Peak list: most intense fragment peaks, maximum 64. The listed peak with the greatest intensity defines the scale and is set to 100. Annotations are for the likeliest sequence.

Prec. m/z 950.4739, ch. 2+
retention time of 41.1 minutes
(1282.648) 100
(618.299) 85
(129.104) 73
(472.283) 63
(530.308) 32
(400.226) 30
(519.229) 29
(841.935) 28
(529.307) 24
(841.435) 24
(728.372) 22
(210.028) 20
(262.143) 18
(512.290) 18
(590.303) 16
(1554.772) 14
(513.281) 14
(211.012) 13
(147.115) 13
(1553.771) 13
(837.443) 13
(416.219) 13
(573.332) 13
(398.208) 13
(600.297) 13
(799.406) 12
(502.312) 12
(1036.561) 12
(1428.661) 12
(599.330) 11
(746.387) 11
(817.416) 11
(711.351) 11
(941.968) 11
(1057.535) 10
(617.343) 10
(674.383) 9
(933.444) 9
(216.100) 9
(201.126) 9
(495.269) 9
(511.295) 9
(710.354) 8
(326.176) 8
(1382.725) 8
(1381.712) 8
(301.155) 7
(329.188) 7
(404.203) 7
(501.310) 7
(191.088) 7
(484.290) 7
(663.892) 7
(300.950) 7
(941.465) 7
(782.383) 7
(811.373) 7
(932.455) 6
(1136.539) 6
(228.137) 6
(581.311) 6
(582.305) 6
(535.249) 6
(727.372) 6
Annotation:
y11 1282.65
b6 618.30
y1-H2O 129.10
y4 472.28
int. KGDV 400.23
b5 519.23
y15++ isotope 841.94
y15++ 841.44
y2 262.14
a6 590.30
y14 isotope 1554.77
y1 147.12
y14 1553.77
y7 837.44
y5 573.33
b13 1428.66
p-NH3++ 941.97
y9 1057.54
y6 674.38
int. PLD 326.18
y12 isotope 1382.73
y12 1381.71
int. KGD 301.16
b4 404.20
a2 191.09
p-H2O++ 941.47
Hits:
1. SMKGDVPQGYYTTPLDK, 0.99
Elemental formula: C84H130N20O28S | Mass error: +13.1 ppm | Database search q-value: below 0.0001 | Order not fixed by the main ion series: S1-M2, P7-Q8, G9-Y10, P14-L15

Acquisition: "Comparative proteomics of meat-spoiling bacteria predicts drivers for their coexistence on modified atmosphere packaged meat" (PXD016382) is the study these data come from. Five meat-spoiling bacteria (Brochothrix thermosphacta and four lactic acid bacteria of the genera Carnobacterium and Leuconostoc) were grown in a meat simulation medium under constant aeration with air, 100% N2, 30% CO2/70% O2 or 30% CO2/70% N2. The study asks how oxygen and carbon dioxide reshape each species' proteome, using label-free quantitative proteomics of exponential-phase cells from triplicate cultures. Recorded for this sample: material: bacterial cells; medium: meat simulation medium; time: exponential growth phase. The digestion used trypsin. Mass spectrometer Q Exactive HF-X, fragmentation HCD.